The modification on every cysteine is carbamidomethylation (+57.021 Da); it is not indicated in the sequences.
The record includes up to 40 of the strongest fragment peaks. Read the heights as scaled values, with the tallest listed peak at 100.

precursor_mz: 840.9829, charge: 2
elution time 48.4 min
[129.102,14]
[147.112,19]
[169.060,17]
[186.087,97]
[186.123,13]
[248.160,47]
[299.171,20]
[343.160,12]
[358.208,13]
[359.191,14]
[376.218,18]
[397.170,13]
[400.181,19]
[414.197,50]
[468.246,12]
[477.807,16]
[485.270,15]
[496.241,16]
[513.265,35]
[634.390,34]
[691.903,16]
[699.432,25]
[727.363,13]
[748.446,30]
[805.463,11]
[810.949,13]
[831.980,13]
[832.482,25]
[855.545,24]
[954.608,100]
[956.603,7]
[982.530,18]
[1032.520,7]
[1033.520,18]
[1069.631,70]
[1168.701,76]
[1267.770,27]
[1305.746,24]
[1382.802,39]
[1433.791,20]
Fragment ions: y8 = 954.608; b2 = 186.087; y10 = 1168.701; y9 = 1069.631; b4 = 414.197; y2 = 248.160; y12 = 1382.802; b5 = 513.265; y11 2+ = 634.390; y13 2+ = 748.446; y11 = 1267.770; y6 = 699.432; p-H2O 2+ isotope = 832.482; y7 = 855.545; b12 = 1305.746; b3 = 299.171; y1 = 147.112; b9 = 982.530; y3 = 376.218; b2-NH3 = 169.060; y8 2+ = 477.807; y12 2+ = 691.903; b5-NH3 = 496.241; a5 = 485.270; y1-H2O = 129.102; y3-NH3 = 359.191; p-H2O 2+ = 831.980; b4-NH3 = 397.170; b7 = 727.363; y3-H2O = 358.208; internal-NID = 343.160; y14 2+ = 805.463
Candidate: ANIDVVDVRPLIQTK [0.99]
Mods: none; Theoretical neutral mass: 1679.9570 Da; Bond coverage: 12 of 14; From protein: Neural cell adhesion molecule L1-like protein (CHL1, O00533); Measured neutral mass: 1679.951 Da; Order not shown by the fragments: P10-I12

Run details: In terms of species, the sample is from Homo sapiens. Acquired with HCD fragmentation.